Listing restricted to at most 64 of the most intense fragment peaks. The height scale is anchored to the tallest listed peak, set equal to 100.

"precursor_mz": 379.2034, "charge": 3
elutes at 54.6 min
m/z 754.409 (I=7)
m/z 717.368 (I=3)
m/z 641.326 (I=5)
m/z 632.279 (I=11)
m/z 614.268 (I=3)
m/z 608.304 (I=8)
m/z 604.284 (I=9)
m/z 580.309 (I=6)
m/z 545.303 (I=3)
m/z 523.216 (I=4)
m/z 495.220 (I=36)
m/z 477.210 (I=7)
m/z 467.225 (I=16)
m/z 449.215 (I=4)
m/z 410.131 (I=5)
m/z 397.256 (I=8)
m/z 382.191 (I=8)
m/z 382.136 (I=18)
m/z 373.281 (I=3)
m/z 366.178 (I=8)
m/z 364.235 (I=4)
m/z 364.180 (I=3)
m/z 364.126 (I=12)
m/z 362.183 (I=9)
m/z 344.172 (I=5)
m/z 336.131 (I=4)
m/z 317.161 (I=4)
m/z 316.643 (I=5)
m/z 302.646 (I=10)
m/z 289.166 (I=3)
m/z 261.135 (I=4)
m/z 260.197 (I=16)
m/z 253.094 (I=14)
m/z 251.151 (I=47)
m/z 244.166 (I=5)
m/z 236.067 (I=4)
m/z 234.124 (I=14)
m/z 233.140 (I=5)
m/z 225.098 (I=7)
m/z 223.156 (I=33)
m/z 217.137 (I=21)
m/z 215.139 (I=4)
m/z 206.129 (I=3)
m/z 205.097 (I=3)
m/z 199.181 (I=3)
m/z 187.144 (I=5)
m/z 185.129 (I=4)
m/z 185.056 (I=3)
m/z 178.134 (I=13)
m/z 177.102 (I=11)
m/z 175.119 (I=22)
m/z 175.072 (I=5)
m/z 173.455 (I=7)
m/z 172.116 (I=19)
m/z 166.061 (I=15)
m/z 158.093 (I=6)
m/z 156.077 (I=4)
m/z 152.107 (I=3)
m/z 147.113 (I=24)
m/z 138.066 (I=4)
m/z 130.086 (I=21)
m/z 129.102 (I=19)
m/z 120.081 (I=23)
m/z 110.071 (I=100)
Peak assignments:
y_1: 147.113
y_2: 260.197
y_3: 397.256
y_5: 641.326
y_6: 754.409
b_3: 382.191
y_1-H2O: 129.102
y_1-NH3: 130.086
b_3-H2O: 364.180
a_2: 217.137
internal EDH-H2O: 364.126
internal LHL: 364.235
internal DHI: 366.178
internal EDH: 382.136
internal HLED: 495.220
imm. H: 110.071
Ranking:
  MLHLEDHIK, very high
Modifications: none
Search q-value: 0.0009

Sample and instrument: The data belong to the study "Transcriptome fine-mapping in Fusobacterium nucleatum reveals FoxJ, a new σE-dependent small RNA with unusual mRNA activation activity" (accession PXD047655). Taxon: Fusobacterium nucleatum subsp. nucleatum ATCC 23726. Sample details: strain: ATCC 23726; material: cells; genome: NZ_CP028109.1. Digestion enzyme: trypsin. Fragmentation: HCD; instrument: Orbitrap Fusion.